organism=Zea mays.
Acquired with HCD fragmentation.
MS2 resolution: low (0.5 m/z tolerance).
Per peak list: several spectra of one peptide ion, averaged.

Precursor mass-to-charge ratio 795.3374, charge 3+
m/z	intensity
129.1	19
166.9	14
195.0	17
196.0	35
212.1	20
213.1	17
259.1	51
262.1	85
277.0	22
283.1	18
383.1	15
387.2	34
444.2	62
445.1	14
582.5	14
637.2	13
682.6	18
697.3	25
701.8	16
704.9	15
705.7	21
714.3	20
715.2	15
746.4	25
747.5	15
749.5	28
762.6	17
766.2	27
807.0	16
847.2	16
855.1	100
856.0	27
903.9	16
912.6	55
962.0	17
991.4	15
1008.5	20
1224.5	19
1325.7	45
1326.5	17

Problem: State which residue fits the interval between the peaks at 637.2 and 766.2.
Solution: Observed 129.0, residue mass 129.0, matched to glutamate (E).

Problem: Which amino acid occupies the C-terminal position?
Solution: Arginine (R)

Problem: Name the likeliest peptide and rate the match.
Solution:
- EM(+15.99)QGVDPNATTSENKEEMDSR (99%)

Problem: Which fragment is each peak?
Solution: b2-H2O at 259.1, y2 at 262.1, b2 at 277.0, b3-H2O or b7++ at 387.2, b4-H2O or b8++ at 444.2, y5 at 637.2, y12-H2O++ at 704.9, y13++ at 749.5, y6 at 766.2, y15++ at 855.1, y16++ at 912.6, y17++ at 962.0, y8-NH3 at 991.4, y8 at 1008.5, y10 at 1224.5, y11 at 1325.7, y11 13C at 1326.5

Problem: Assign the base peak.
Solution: The identity of the m/z 855.1 peak is y15++: the last 15 residues (PNATTSENKEEMDSR), charge 2+.

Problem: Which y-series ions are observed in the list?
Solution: y2, y5, y6, y8, y10, y11, y13, y15, y16 and y17.

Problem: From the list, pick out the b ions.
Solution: b2.

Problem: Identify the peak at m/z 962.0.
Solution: m/z 962.0, ion y17++, the last 17 residues (VDPNATTSENKEEMDSR), charge 2+.